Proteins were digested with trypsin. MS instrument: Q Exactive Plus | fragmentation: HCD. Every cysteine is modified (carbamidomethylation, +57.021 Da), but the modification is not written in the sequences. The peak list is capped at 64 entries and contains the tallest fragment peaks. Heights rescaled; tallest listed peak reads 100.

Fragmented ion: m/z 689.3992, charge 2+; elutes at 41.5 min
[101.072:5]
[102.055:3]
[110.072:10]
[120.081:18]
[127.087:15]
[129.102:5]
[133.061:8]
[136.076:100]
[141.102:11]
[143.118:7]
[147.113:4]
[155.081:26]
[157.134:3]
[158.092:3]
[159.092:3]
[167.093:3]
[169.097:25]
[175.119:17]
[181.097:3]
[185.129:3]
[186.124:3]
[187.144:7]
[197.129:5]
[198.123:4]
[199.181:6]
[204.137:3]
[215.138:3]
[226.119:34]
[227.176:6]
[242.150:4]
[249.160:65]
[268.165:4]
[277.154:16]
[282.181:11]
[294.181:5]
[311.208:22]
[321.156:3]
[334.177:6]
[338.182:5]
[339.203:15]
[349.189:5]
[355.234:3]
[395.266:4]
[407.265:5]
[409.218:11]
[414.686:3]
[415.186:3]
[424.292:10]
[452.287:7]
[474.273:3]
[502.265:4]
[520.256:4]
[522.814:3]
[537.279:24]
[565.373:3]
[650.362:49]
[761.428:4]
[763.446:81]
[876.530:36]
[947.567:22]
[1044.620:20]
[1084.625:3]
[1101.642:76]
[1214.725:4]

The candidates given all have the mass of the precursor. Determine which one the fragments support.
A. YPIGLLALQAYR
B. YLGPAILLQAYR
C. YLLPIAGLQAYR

B
Matched b and y fragment ions: 7 for A, 15 for B and 8 for C.

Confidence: firm, 99%
Peaks accounted for: [(175.119, "y1"), (338.182, "y2"), (409.218, "y3"), (537.279, "y4"), (650.362, "y5"), (763.446, "y6"), (876.530, "y7"), (947.567, "y8"), (1044.620, "y9"), (522.814, "y9^2+"), (1101.642, "y10"), (1214.725, "y11"), (277.154, "b2"), (334.177, "b3"), (502.265, "b5"), (158.092, "y1-NH3"), (321.156, "y2-NH3"), (520.256, "y4-NH3"), (249.160, "a2"), (474.273, "a5"), (127.087, "internal GP-CO"), (141.102, "internal PA-CO"), (155.081, "internal GP"), (157.134, "internal AI-CO"), (169.097, "internal PA"), (185.129, "internal AI"), (199.181, "internal IL-CO"), (226.119, "internal GPA"), (227.176, "internal IL"), (242.150, "internal LQ"), (268.165, "internal LGP"), (282.181, "internal PAI"), (339.203, "internal LGPA"), (355.234, "internal LLQ"), (395.266, "internal PAIL"), (101.072, "imm. Q"), (136.076, "imm. Y")]